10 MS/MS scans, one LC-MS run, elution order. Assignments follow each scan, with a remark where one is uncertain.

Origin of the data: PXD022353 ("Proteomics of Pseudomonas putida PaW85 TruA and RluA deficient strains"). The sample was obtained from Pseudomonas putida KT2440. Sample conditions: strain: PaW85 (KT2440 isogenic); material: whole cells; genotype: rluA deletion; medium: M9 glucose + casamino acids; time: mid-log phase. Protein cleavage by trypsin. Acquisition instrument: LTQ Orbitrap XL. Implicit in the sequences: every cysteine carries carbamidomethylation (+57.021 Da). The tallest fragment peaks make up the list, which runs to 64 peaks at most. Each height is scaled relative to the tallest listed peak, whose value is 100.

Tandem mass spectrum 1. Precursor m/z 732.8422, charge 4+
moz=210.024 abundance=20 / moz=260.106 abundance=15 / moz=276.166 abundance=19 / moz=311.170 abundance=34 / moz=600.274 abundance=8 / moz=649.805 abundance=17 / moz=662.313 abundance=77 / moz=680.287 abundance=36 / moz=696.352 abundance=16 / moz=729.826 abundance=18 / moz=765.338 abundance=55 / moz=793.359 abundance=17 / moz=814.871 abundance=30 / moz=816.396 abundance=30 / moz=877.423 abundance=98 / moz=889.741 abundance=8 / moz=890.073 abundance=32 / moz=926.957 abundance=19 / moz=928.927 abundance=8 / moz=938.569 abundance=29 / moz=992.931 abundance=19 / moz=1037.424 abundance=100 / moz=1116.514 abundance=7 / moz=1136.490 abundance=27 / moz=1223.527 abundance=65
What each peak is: 276.166 (y2+), 680.287 (y11++), 729.826 (y12++), 765.338 (y13++), 814.871 (y14++), 928.927 (y16++), 889.741 (y23+++), 696.352 (b6+), 600.274 (b10++), 649.805 (b11++), 890.073 (y23+++ isotope)
Putative peptide: MKEGIHPNYEVVAVTCSCGNKFETR picked at isotope +2
Chance of being right: 0.60
Close rivals: MKADIHPNYEVVAVTCSCGNKFETR picked at isotope +2 (prob. 0.25); anything else (prob. 0.15)
The fragments do not clearly separate these candidates.

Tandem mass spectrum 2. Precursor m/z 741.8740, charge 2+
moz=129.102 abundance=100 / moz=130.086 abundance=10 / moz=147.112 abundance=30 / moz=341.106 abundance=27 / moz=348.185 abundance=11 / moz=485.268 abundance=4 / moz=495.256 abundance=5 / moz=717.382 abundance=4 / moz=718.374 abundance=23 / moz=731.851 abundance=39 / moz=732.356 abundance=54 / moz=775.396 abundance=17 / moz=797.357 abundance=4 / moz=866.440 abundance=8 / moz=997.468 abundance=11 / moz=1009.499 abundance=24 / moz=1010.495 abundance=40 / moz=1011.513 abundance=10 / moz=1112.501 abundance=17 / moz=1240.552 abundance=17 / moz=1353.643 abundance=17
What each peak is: 147.112 (y1+), 348.185 (y4+), 495.256 (y5+), 797.357 (y8+), 997.468 (y10+), 1112.501 (y11+), 1240.552 (y12+), 1353.643 (y13+), 485.268 (b4+), 129.102 (y1-H2O+), 130.086 (y1-NH3+), 732.356 (p-H2O++)
Putative peptide: KLQDSLNGMFGGSK picked at isotope +1
Chance of being right: 0.55
Close rivals: KLQDSLNGMFGSGK picked at isotope +1 (prob. 0.40)
The fragments do not clearly separate these candidates.

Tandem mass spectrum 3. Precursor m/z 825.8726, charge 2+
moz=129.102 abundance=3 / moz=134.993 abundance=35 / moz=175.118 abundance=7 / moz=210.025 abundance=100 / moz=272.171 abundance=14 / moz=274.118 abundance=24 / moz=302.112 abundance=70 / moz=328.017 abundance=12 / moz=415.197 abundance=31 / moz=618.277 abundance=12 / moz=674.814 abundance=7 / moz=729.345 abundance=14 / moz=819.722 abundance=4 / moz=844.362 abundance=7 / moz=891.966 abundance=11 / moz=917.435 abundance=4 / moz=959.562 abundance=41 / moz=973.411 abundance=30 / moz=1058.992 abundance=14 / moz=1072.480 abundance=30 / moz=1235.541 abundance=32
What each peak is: 175.118 (y1+), 729.345 (y6+), 844.362 (y7+), 973.411 (y8+), 1072.480 (y9+), 1235.541 (y10+), 618.277 (y10++), 674.814 (y11++), 302.112 (b2+), 415.197 (b3+), 274.118 (a2+)
Putative peptide: DWLYVEDHCSGIR picked at isotope +1
Chance of being right: 0.99

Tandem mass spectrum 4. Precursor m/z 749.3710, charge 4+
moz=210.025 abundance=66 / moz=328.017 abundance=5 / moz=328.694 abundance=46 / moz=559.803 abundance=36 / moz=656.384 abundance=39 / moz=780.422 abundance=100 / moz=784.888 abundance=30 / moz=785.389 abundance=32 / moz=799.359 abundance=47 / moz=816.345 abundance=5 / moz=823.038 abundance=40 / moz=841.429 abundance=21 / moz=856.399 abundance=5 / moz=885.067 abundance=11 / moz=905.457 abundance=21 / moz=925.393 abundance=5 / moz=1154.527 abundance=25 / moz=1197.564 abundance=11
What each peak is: 656.384 (y5+), 328.694 (y5++), 559.803 (y9++), 784.888 (y13++), 841.429 (y14++), 905.457 (y15++), 816.345 (b7+), 785.389 (y13++ isotope)
Putative peptide: IGEDCQIGPNVQIYTADHPLDPEVRR picked at isotope +2
Chance of being right: 0.60
Close rivals: anything else (prob. 0.40)

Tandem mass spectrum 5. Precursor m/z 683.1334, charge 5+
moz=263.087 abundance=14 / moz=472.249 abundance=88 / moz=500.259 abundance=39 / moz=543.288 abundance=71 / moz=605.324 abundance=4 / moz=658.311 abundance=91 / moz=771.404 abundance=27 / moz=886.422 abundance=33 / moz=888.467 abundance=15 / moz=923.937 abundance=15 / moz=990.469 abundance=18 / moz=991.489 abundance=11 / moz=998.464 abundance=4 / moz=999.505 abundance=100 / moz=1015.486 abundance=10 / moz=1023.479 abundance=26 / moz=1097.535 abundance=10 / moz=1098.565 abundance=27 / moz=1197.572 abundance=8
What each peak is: 472.249 (y4+), 543.288 (y5+), 658.311 (y6+), 771.404 (y7+), 886.422 (y8+), 999.505 (y9+), 500.259 (y9++), 991.489 (b18++), 1097.535 (b20++), 1197.572 (b22-H2O++)
Putative peptide: AVTQLFDQLHDHSLHPAAPDMSIDLDAPAER picked at isotope +1
Chance of being right: 0.90

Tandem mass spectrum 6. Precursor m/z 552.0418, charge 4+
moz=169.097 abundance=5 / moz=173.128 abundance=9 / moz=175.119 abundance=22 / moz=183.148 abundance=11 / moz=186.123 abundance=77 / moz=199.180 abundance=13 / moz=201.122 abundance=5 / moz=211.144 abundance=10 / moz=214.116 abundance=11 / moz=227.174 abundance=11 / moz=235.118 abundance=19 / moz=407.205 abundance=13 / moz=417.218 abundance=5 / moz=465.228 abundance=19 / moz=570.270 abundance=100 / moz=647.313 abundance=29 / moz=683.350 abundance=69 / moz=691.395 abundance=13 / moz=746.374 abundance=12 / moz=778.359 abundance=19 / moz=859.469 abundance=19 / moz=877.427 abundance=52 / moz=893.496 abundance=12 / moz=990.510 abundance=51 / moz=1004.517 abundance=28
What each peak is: 175.119 (y1+), 407.205 (y3+), 570.270 (y4+), 683.350 (y5+), 893.496 (y7+), 214.116 (b2+), 647.313 (b13-NH3++), 186.123 (a2+), 183.148 (int LP-CO), 199.180 (int LI-CO), 211.144 (int LP), 227.174 (int LI)
Putative peptide: NVGDDLAEGKPTLPLIYTMR picked at isotope +2
Chance of being right: 0.90

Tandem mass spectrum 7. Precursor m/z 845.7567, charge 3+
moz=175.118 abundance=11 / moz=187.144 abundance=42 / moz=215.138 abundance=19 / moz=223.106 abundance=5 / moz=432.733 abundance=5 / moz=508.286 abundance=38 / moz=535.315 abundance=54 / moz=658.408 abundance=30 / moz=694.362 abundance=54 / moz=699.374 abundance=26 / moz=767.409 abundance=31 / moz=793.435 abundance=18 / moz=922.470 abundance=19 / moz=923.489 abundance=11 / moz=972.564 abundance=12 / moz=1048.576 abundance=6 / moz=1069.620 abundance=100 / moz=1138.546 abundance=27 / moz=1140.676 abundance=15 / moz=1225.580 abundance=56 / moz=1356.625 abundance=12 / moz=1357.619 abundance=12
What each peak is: 175.118 (y1+), 508.286 (y4+), 694.362 (y5+), 793.435 (y6+), 922.470 (y7+), 1138.546 (y9+), 1225.580 (y10+), 1356.625 (y11+), 215.138 (b2+), 767.409 (b6+), 432.733 (b7++), 1048.576 (b9+), 187.144 (a2+), 1357.619 (y11+ isotope)
Putative peptide: TLYKFNPLAQMSSEEVWGYIR picked at isotope +3
Chance of being right: 0.95

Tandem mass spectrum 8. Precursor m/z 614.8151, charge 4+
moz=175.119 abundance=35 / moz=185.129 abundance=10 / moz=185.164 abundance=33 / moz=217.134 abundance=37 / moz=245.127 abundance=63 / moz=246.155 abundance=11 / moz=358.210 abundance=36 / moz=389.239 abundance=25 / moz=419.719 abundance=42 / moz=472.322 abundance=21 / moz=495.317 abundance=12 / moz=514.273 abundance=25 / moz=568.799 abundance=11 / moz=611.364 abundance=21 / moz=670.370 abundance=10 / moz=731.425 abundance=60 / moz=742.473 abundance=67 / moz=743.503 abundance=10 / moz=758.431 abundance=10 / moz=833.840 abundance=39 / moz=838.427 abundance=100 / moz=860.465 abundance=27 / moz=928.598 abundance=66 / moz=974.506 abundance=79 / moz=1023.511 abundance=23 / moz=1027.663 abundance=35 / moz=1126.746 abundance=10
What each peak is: 175.119 (y1+), 838.427 (y7+), 419.719 (y7++), 1023.511 (y9+), 568.799 (y10++)
Putative peptide: MTPLNLYVNSWLNAPAHTAWR picked at isotope +1
Chance of being right: 0.90

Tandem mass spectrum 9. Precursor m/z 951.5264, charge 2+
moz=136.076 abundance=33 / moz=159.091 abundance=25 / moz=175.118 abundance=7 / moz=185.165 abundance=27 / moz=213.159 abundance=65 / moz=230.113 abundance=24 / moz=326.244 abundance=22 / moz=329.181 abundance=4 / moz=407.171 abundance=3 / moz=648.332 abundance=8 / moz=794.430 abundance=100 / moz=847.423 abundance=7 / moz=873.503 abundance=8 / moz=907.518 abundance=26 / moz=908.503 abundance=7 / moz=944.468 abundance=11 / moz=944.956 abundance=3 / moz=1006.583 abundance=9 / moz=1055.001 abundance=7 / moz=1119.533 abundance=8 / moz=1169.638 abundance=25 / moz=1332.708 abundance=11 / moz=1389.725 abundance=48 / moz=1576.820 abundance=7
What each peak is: 794.430 (y6+), 907.518 (y7+), 1006.583 (y8+), 1169.638 (y9+), 1332.708 (y10+), 1389.725 (y11+), 213.159 (b2+), 326.244 (b3+), 185.165 (a2+), 407.171 (int WGY), 136.076 (imm(Y)), 159.091 (imm(W))
Putative peptide: VLLWGYYVIPNWHIK picked at isotope +1
Chance of being right: 0.99

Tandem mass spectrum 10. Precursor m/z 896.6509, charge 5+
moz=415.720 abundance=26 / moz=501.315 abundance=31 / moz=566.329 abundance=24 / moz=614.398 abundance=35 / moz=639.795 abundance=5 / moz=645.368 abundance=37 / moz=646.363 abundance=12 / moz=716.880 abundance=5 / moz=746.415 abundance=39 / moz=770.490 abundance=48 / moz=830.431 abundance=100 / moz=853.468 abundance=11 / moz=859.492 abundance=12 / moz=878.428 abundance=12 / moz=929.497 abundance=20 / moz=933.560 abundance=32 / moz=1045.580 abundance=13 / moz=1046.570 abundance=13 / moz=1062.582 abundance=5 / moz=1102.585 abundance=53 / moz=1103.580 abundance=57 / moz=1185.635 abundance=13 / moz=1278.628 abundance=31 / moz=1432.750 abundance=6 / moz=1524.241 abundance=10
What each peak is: 501.315 (y4+), 614.398 (y5+), 770.490 (y7+), 933.560 (y8+), 1062.582 (y9+), 1432.750 (y12+), 716.880 (y12++), 1185.635 (b23++), 1524.241 (b28++), 1045.580 (y9-NH3+), 830.431 (y14-H2O++)
Putative peptide: TVAGTLLN[Deamidated]KPGGYISNDRFPPGLWMDNMPSWEYGVLVQVR
Chance of being right: 0.15
Close rivals: TVAGTLLNKPGGYISNDRFPPGLWMDN[Deamidated]MPSWEYGVLVQVR (prob. 0.15); TVAGTLLNKPGGYISN[Deamidated]DRFPPGLWMDNMPSWEYGVLVQVR (prob. 0.15); TVAGTLLNKPGGYISNDRFPPGLWMDNMPSWEYGVLVQVR picked at isotope +1 (prob. 0.05); anything else (prob. 0.50)